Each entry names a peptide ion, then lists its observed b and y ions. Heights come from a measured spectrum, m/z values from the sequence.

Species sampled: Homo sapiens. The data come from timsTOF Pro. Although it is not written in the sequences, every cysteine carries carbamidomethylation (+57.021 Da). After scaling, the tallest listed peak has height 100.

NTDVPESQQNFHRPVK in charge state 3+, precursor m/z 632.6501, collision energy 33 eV
343.23(53) y3
430.19(14) b4
499.34(47) y4
620.83(22) y10++
636.39(20) y5
685.35(35) y11++
733.88(100) y12++
777.36(49) b13++
783.41(53) y13++
783.46(17) y6
840.93(18) y14++
897.51(48) y7
1025.56(29) y8
1240.65(12) y10
1369.70(36) y11

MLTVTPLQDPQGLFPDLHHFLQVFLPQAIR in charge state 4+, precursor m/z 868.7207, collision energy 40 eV
245.13(19) b2
292.68(67) y5++
346.18(40) b3
445.25(31) b4
487.30(43) y4
536.32(43) y9++
546.30(100) b5
584.35(80) y5
643.35(47) b6
697.44(83) y6
734.92(30) y12++
756.43(42) b7
803.45(66) y13++
844.50(12) y7
860.00(52) y14++
884.49(36) b8
917.51(41) y15++
943.57(65) y8
966.04(86) y16++
999.52(30) b9
1002.52(37) b18++
1039.57(44) y17++
1071.63(6) y9
1096.11(44) y18++
1096.57(20) b10
1124.62(53) y19++
1144.58(18) b20++
1184.71(4) y10
1188.65(31) y20++
1224.63(27) b11
1237.18(51) y21++
1265.15(15) b22++
1281.65(14) b12
1294.69(44) y22++
1331.78(17) y11
1358.72(33) y23++
1415.26(19) y24++
1463.79(28) y25++

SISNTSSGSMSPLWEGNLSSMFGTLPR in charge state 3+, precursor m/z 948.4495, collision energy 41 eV
272.17(49) y5++
272.17(58) y2
486.30(37) y4
503.25(43) b5
543.32(39) y5
554.79(73) y10++
677.31(43) b7
690.39(61) y6
797.89(53) y14++
821.36(32) b9
821.43(76) y7
902.96(45) y16++
908.47(54) y8
952.40(100) b10
995.50(50) y9
1039.44(25) b11
1279.65(30) y12
1408.69(34) y13

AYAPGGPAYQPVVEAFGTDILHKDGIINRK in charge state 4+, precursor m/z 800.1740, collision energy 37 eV
517.24(75) b6
530.34(83) y4
597.36(93) y10++
685.33(49) b8
700.45(100) y6
761.94(70) y13++
790.45(55) y14++
815.47(44) y7
848.39(52) b9
863.98(81) y15++
964.02(93) y17++
976.45(32) b10
1013.56(61) y18++
1063.09(78) y19++
1073.51(40) b11
1111.62(36) y20++
1175.65(62) y21++

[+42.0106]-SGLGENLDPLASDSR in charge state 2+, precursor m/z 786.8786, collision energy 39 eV
300.16(52) b3
357.18(27) b4
377.18(100) y3
464.21(38) y4
486.22(28) b5
535.25(62) y5
600.26(13) b6
713.35(41) b7
745.38(81) y7
860.41(31) y8
973.49(19) y9
1087.54(67) y10
1109.55(44) b11
1216.58(33) y11

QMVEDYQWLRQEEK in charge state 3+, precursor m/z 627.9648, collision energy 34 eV
260.11(8) b2
494.76(85) y7++
558.79(85) y8++
640.33(70) y9++
689.36(67) y5
697.84(100) y10++
762.36(81) y11++
802.44(51) y6
803.87(8) b12++
811.89(69) y12++
988.52(38) y7
1116.58(85) y8

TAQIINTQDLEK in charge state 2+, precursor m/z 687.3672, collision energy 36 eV
301.15(46) b3
389.24(60) y3
504.27(71) y4
632.33(18) y5
733.37(74) y6
847.42(71) y7
960.50(100) y8
1073.58(61) y9

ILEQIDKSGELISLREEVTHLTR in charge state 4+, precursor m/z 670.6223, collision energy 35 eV
356.22(76) b3
389.25(68) y3
484.28(63) b4
526.31(64) y4
627.36(28) y5
670.87(76) y11++
712.39(57) b6
726.43(55) y6
920.50(58) y16++
927.51(38) b8
977.53(64) b17++
984.51(50) y8
984.54(75) b9
1042.06(100) y18++
1253.70(24) y10

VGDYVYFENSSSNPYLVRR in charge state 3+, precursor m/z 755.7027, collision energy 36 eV
272.12(26) b3
331.22(20) y2
435.19(33) b4
534.26(42) b5
543.37(53) y4
646.84(98) y11++
697.32(24) b6
711.36(25) y12++
784.89(45) y13++
866.43(100) y14++
915.96(41) y15++
997.49(21) y16++
1055.01(20) y17++
1083.52(33) y18++

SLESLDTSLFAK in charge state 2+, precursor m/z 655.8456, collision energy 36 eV
201.12(27) b2
330.17(40) b3
365.22(53) y3
417.20(45) b4
478.30(18) y4
530.28(28) b5
565.33(32) y5
645.31(26) b6
666.38(39) y6
746.36(26) b7
781.41(100) y7
894.49(46) y8
981.53(73) y9
1093.54(34) b10
1110.57(64) y10

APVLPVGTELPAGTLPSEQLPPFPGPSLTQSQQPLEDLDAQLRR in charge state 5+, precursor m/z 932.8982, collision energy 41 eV
493.77(99) y8++
643.40(63) y5
758.43(70) y6
864.48(56) b9
949.49(97) y16++
977.57(58) b10
986.54(100) y8
1098.07(75) y19++
1145.66(35) b12
1202.68(20) b13
1345.70(72) y24++